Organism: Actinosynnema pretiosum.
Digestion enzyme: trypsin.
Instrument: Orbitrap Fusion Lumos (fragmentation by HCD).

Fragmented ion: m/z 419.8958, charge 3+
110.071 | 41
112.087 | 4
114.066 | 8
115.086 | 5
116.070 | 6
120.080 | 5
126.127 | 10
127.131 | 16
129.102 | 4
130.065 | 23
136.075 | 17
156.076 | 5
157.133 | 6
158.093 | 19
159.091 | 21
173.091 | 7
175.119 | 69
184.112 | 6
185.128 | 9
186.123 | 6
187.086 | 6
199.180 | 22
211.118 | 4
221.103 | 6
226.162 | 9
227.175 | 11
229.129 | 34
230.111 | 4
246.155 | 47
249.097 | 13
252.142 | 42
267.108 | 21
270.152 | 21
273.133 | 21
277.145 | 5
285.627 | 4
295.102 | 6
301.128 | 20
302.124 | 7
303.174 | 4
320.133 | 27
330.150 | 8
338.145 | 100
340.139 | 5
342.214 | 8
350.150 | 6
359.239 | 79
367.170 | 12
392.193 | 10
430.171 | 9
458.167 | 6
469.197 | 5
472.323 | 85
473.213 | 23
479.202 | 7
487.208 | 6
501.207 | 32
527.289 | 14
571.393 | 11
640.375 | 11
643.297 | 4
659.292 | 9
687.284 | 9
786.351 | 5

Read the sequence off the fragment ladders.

Precursor neutral mass is 1256.666 Da (m/z 419.8958, charge state 3+).

y series, read from the C-terminus, beginning at water plus a proton (19.018):
y1 175.119: +156.101 = R
y2 246.155: +71.036 = A
y3 359.239: +113.084 = L/I
y4 472.323: +113.084 = L/I
y5 571.393: +99.070 = V
Subtracting the last y ion from MH+: 686.28 = a gap (residues unknown)

From the N-terminus, the b series, with one proton (1.007) as its origin:
b(n) 338.145: +337.138 = a gap (residues unknown)
b(n) 501.207: +163.062 = Y
b(n) 687.284: +186.077 = W
b(n) 786.351: +99.067 = V

From these steps alone: {337.138}YWVLLAR. L stands for leucine or isoleucine, which have the same mass.

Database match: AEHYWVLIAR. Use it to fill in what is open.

337.138 Da is AEH, whose residues add up to 337.139.
The peptide's calculated mass is 1256.667 Da.

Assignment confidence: 0.99
What each peak is: Imm-H 110.071, Imm-R-NH3 112.087, Imm-Y 136.075, internal IA-CO 157.133, y1-NH3 158.093, Imm-W 159.091, a2 173.091, y1 175.119, internal IA 185.128, internal LI-CO 199.180, internal LI 227.175, y2-NH3 229.129, y2 246.155, internal EH-H2O 249.097, internal EH 267.108, internal HY-CO 273.133, internal HY 301.128, b3-H2O 320.133, b3 338.145, y3-NH3 342.214, internal YW 350.150, y3 359.239, internal EHY 430.171, y4 472.323, a4 473.213, internal HYW 487.208, b4 501.207, y5 571.393, a5 659.292, b5 687.284, b6 786.351